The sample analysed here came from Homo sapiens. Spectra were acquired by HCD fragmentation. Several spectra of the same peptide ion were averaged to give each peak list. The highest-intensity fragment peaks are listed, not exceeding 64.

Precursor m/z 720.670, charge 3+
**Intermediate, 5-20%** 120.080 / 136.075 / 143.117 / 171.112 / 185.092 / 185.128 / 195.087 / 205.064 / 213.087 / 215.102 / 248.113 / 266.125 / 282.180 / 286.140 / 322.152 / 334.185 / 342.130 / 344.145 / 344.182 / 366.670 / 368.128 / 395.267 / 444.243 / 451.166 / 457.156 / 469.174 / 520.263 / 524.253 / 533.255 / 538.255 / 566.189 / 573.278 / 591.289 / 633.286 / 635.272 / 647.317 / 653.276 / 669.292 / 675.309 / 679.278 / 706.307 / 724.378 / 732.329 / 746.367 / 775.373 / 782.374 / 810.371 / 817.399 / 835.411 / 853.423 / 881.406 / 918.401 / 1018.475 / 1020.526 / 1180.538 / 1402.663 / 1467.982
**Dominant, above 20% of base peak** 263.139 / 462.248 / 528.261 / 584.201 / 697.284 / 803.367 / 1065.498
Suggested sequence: M(+15.99)GYTDILAVDPDEPVHGAPF (confidence 0.99)
Modified residues: oxidation on M1
Molecular formula: C97H142N22O32S
Share of listed intensity explained: 72%
Annotation: 263.139 y2, 528.261 y5, 724.378 y7, 853.423 y8, 1065.498 y10, 533.255 y10²⁺, 1180.538 y11, 205.064 b2, 368.128 b3, 469.174 b4, 584.201 b5, 697.284 b6, 810.371 b7, 881.406 b8, 835.411 y8-H2O, 524.253 y10-H2O²⁺, 451.166 b4-H2O, 566.189 b5-H2O, 633.286 b6-CH4SO, 679.278 b6-H2O, 746.367 b7-CH4SO, 817.399 b8-CH4SO, 669.292 a6, 782.374 a7, 143.117 int AV-CO, 171.112 int AV, 185.092 int DP-CO, 185.128 int LA, 195.087 int HG, 213.087 int DP, 215.102 int VD, 266.125 int HGA, 286.140 int AVD, 334.185 int PVH, 342.130 int PDE, 457.156 int DPDE, 462.248 int PVHGA, 538.255 int PDEPV, 675.309 int PDEPVH, 120.080 F immonium, 136.075 Y immonium